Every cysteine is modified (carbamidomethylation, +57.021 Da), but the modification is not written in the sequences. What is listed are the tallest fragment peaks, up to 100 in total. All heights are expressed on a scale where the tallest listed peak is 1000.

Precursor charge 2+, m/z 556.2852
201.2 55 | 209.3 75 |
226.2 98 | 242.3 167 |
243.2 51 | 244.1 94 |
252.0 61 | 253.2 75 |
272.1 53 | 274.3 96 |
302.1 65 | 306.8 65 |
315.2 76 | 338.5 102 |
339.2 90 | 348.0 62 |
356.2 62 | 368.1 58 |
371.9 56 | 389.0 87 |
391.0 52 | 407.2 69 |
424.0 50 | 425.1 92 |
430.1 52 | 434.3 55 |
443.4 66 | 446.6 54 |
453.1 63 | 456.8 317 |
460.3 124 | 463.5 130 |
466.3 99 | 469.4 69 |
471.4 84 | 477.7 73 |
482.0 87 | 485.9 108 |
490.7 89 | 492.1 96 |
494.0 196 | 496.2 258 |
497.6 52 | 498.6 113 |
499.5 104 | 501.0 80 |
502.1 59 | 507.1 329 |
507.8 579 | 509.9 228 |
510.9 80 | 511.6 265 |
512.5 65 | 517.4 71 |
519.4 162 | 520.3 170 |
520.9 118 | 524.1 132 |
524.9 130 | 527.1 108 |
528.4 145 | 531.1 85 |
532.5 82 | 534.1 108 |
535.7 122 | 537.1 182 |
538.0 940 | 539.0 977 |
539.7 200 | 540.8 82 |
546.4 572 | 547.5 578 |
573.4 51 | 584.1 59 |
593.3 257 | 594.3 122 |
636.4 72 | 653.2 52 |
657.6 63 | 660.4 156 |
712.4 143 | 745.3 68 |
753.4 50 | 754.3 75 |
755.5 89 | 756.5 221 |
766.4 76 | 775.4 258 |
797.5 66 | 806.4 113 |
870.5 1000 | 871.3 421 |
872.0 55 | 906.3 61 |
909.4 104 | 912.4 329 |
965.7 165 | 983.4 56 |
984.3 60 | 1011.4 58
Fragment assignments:
m/z 315.2: y3
m/z 593.3: y5
m/z 756.5: y6
m/z 870.5: y7
m/z 242.3: b2
m/z 356.2: b3
m/z 519.4: b4
m/z 797.5: b6
m/z 965.7: b8
m/z 201.2: y2-NH3
m/z 339.2: b3-NH3
m/z 547.5: parent-H2O²⁺
m/z 594.3: y5 M+1
m/z 871.3: y7 M+1
Interpretation: LKNYMM(+15.99)PAK
Estimated confidence: low
Not ruled out: LKNYM(+15.99)MPAK (low)
Source protein: Leucine--tRNA ligase, cytoplasmic (LARS1, Q9P2J5)

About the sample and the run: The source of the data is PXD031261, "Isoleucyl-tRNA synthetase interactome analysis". Organism(s): Homo sapiens. Sample conditions: strain: HEK293T; material: cells (anti-Flag affinity purification eluate); treatment: bait: Flag-tagged IARS1 construct; extract: anti-Flag immunoprecipitation, in-gel trypsin digest. Digestion enzyme: trypsin. Data acquired on Orbitrap Fusion Lumos. Low-resolution MS/MS; allow 0.5 m/z on fragment masses.